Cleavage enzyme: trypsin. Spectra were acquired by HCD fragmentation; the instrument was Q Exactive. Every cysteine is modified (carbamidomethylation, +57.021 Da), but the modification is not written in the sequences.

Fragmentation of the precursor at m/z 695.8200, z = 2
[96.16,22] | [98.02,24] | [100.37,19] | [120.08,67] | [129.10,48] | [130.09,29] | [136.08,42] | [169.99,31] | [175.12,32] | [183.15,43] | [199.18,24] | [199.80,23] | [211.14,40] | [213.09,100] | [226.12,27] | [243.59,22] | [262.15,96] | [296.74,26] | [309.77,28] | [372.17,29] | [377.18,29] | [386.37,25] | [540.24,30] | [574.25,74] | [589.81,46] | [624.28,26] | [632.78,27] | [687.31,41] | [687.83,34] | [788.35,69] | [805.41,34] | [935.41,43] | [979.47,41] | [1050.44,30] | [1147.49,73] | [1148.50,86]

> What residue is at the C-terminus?
R = arginine.

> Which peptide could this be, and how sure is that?
GSVPDFTFYDSR (almost certain)

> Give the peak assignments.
{"internal-PD": 213.09, "y2": 262.15, "y9++": 574.25, "y9": 1147.49, "y6": 788.35, "imm. F": 120.08, "y7": 935.41, "imm. Y": 136.08, "y5": 687.31, "y1": 175.12, "y8": 1050.44, "y4": 540.24, "y3": 377.18, "b3-H2O": 226.12}